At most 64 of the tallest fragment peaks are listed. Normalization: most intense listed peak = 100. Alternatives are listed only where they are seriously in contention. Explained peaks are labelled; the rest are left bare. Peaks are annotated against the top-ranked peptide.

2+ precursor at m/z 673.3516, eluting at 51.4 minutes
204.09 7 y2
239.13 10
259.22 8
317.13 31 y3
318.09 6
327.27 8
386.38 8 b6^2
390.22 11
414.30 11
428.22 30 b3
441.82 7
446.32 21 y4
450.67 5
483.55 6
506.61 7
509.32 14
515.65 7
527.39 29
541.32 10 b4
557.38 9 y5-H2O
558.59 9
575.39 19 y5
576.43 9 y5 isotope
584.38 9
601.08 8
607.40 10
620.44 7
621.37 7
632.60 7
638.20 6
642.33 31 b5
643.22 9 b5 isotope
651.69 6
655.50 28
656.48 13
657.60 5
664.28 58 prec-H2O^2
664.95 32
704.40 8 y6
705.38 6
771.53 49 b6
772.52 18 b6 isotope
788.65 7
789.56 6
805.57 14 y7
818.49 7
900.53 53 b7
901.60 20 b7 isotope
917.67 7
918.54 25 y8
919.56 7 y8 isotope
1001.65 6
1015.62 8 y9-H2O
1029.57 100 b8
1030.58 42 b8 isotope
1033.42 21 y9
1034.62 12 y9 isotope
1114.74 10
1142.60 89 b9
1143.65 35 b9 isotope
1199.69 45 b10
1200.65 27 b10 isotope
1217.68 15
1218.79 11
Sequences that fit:
- (cam)-VRDLTEEELGK | 0.70

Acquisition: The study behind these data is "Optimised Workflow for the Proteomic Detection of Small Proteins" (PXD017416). Origin (species): Bacillus subtilis subsp. subtilis str. 168. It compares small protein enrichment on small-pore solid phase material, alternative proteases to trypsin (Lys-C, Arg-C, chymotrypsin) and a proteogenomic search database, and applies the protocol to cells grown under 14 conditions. Experimental condition: strain: 168 trp+; material: cells; extract: trypsin digest; method: LTQ Orbitrap Elite, CID. The protein sample was treated with trypsin for digestion. Acquired with CID fragmentation. MS2 resolution: low (0.5 m/z tolerance).